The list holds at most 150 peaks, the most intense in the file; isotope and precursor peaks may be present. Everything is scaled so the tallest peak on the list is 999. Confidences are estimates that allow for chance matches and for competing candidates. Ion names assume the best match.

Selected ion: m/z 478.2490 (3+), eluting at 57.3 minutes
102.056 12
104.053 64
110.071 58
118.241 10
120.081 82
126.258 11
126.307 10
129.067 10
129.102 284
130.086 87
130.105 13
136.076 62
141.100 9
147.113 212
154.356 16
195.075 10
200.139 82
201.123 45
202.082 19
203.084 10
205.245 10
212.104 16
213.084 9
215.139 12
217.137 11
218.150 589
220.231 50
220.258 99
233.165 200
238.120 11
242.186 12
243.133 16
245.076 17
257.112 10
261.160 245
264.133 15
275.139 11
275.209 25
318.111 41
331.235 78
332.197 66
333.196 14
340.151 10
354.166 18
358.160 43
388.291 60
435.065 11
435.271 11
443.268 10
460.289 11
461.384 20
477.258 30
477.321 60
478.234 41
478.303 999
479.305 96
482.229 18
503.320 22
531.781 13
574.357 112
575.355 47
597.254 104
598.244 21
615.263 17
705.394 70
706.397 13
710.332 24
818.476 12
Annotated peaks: 147.113 y1 +K, 275.209 y2 +K, 388.291 y3 +I, 503.320 y4 +D, 574.357 y5 +A, 705.394 y6 +M, 818.476 y7 +L, 531.781 y9²⁺ +ED, 615.263 b5, 129.102 y1-H2O, 130.086 y1-NH3, 354.166 b3-NH3, 482.229 b4-H2O, 597.254 b5-H2O, 710.332 b6-H2O, 318.111 internal MAD, 340.151 internal LED-H2O, 358.160 internal LED, 102.056 immonium E, 104.053 immonium M, 130.105 y1-H2O+i, 575.355 y5+i, 706.397 y6+i
Top candidate: QELEDLMADIKK (confident, 99%)
Modifications: none
Calculated monoisotopic mass: 1431.7279 Da
Precursor error: -1.9 ppm
Cleavages seen: 8 of 11
Source protein: Syntaxin-1A (Syx1A, Q24547)
Location: 76-87
Species: Drosophila melanogaster
Precursor neutral mass: 1431.725 Da
Stretches of unproven order: Q1-L3, E4-D5

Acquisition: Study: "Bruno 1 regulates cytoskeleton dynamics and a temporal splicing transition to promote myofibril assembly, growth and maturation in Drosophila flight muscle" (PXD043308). The biological source of the sample is Drosophila melanogaster. Sample details: material: flight muscle. Enzyme used for proteolysis: trypsin. Mass spectrometer: Q Exactive HF. Fragmentation method: HCD.